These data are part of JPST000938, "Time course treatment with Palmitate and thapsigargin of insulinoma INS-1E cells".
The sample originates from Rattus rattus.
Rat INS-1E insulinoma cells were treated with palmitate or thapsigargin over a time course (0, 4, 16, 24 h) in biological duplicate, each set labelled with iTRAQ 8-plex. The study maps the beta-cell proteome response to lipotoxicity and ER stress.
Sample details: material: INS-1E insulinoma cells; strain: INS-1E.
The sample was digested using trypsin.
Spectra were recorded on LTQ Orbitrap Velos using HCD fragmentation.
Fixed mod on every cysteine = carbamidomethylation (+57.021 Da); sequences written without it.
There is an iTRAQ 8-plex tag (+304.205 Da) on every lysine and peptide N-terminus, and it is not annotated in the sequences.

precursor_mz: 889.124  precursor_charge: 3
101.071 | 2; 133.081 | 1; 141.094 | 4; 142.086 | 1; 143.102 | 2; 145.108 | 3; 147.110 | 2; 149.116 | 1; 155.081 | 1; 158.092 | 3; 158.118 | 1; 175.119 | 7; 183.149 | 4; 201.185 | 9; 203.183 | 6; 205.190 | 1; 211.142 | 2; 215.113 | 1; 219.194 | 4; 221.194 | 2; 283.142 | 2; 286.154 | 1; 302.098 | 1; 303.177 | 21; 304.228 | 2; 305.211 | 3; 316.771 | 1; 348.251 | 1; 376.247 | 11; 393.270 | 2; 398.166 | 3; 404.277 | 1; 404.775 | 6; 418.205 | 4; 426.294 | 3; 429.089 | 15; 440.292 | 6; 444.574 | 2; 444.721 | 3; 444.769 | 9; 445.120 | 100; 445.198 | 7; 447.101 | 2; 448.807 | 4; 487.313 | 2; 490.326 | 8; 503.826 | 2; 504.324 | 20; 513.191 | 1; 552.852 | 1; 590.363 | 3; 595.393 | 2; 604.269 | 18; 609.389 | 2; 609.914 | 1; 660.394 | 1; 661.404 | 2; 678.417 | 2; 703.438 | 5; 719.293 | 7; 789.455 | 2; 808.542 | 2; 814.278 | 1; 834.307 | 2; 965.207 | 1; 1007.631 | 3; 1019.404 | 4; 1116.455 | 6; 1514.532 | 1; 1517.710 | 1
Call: AKAQPLSSGTPGQDDGEDAGR
Reliability: 99%
Competing matches: -
Elemental formula: C96[13C]14H181N33[15N]2O41; Theoretical neutral mass: 2664.3565 Da; Share of listed intensity explained: 38%; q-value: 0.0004; Order not fixed by the main ion series: S7-T10, G12-Q13, G16-E17, A19-G20
Assigned peaks:
101.071,imm(Q)
158.092,y1-NH3+
175.119,y1+
215.113,y2-NH3+
283.142,internal PGQ
286.154,y3-NH3+
302.098,internal DGE
303.177,y3+
305.211,cleaved tag
348.251,a1+
376.247,b1+
398.166,internal PGQD
404.775,b2++
418.205,y4+
440.292,b3++
504.324,b4++
513.191,internal PGQDD
552.852,b5++
604.269,y6+
609.389,b6++
719.293,y7+
808.542,b2+
834.307,y8+
1007.631,b4+
1019.404,y10+
1116.455,y11+